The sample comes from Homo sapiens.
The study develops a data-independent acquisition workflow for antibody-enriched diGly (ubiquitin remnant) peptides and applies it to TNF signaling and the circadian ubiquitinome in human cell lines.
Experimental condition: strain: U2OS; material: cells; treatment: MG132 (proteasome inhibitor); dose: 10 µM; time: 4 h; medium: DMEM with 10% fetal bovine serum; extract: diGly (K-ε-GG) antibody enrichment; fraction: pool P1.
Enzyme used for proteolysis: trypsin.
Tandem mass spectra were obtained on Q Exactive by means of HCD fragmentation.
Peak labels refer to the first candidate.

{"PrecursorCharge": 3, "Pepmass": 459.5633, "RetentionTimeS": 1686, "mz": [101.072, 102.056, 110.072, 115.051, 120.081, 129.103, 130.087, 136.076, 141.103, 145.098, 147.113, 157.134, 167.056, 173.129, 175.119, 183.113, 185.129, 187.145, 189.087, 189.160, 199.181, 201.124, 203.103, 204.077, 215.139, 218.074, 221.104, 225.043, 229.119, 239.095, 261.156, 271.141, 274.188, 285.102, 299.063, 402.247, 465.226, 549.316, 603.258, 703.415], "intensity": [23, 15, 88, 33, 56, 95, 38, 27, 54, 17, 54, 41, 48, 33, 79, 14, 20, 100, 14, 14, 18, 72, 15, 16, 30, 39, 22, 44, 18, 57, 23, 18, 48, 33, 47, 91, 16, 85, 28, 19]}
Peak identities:
- 175.119: y1 +R
- 274.188: y2 +V
- 402.247: y3 +Q
- 549.316: y4 +F
- 285.102: b2 +HM[Oxidation]
- 221.104: b2-CH4SO
- 101.072: Q immonium
- 110.072: H immonium
- 120.081: F immonium
Best candidate: HM[Oxidation]VSDK[GG]FQVR, high
PTMs: oxidation on M2 and a diglycine remnant of ubiquitin on K6
Chemical formula: C58H93N19O18S
Matched intensity: 33%
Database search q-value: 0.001
Source protein: DNA-directed RNA polymerase I subunit RPA2 (POLR1B, Q9H9Y6)
Location: 1004-1013
Taxon: Homo sapiens
Precursor neutral mass: 1375.668 Da
Order not fixed by the main ion series: H1-M2, V3-K6